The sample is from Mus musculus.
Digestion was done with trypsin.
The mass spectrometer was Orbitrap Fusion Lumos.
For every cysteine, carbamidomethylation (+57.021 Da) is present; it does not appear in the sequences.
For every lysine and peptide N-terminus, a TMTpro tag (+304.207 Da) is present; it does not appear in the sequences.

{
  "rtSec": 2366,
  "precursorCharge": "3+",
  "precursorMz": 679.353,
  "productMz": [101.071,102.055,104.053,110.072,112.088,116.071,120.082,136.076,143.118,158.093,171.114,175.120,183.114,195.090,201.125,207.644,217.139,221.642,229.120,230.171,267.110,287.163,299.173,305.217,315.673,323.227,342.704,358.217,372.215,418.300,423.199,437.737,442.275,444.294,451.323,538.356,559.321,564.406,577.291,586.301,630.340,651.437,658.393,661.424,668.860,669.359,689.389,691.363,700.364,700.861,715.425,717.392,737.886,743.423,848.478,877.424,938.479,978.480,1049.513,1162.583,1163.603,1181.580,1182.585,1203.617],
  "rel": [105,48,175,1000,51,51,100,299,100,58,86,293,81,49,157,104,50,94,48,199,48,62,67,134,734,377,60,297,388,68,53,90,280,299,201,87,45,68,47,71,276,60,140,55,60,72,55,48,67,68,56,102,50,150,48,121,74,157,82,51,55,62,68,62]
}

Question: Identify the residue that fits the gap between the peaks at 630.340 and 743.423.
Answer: A residue mass of 113.084, that of leucine or isoleucine (L/I), matches the observed gap of 113.083.

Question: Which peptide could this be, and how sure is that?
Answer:
  HMGLMLATCSADGIVR	99%

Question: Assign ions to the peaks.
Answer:
mz,ion
104.053,immonium M
110.072,immonium H
112.088,immonium R-NH3
143.118,internal GL-CO
158.093,y1-NH3
171.114,internal GL
175.120,y1
221.642,b1++
287.163,b2++
305.217,tag ion
315.673,b3++
358.217,internal LML
372.215,b4++
437.737,b5++
442.275,b1
444.294,y4
559.321,y5
630.340,b3
700.364,y7-NH3
715.425,a4
717.392,y7
743.423,b4
877.424,y8
978.480,y9
1049.513,y10
1162.583,y11

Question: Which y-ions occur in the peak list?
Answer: y1, y4, y5, y7, y8, y9, y10 and y11.

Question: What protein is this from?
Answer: Nucleoporin SEH1 (Seh1l, Q8R2U0), residues 125 to 140.

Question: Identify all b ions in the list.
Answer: b1, b2, b3, b4 and b5.